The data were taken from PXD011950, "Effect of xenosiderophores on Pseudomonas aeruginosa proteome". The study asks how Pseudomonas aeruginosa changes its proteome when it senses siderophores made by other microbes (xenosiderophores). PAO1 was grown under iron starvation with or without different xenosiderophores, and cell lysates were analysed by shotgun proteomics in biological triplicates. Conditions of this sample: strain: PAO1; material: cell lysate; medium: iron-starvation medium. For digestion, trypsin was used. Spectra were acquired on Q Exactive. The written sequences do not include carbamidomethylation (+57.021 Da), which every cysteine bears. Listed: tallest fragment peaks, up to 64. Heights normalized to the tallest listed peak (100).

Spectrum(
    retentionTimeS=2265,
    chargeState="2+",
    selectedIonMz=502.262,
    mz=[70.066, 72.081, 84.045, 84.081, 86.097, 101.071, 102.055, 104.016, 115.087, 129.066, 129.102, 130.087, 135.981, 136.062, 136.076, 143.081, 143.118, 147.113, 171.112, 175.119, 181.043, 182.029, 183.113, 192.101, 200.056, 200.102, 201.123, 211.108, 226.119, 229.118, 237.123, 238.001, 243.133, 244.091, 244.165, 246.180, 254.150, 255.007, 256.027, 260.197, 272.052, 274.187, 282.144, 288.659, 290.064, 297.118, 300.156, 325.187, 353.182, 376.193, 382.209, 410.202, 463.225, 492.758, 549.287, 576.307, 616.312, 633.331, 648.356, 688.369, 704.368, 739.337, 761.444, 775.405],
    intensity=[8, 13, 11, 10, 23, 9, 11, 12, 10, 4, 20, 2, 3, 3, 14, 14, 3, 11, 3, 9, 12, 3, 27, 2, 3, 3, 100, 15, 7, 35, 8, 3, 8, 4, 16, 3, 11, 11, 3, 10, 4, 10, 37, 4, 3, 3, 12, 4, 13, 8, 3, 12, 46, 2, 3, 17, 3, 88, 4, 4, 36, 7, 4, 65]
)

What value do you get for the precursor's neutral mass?
Multiplying (m/z − 1.00728) by 2 gives a neutral mass of 1002.509 Da.

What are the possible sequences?
- EVAAGLSNSR [99%]

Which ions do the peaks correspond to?
72.08 = imm(V), 84.05 = imm(E-H2O), 86.10 = imm(L/I), 101.07 = internal-AG-CO, 102.06 = a1+, 115.09 = internal-AA-CO, 129.07 = internal-AG, 143.08 = internal-AA, 143.12 = internal-VA-CO, 171.11 = internal-VA, 175.12 = y1+, 200.10 = internal-AAG, 201.12 = a2+, 211.11 = b2-H2O+, 229.12 = b2+, 282.14 = b3-H2O+, 288.66 = y5++, 300.16 = b3+, 353.18 = b4-H2O+, 376.19 = y3+, 410.20 = b5-H2O+, 463.23 = y4+, 576.31 = y5+, 633.33 = y6+, 704.37 = y7+, 775.41 = y8+

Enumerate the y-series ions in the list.
y1, y3, y4, y5, y6, y7 and y8.

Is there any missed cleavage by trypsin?
Count: 0.

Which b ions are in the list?
b2 and b3.

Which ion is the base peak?
The peak at m/z 201.123 is the ion a2+, which here means the first 2 residues (EV), charge 1+, minus CO.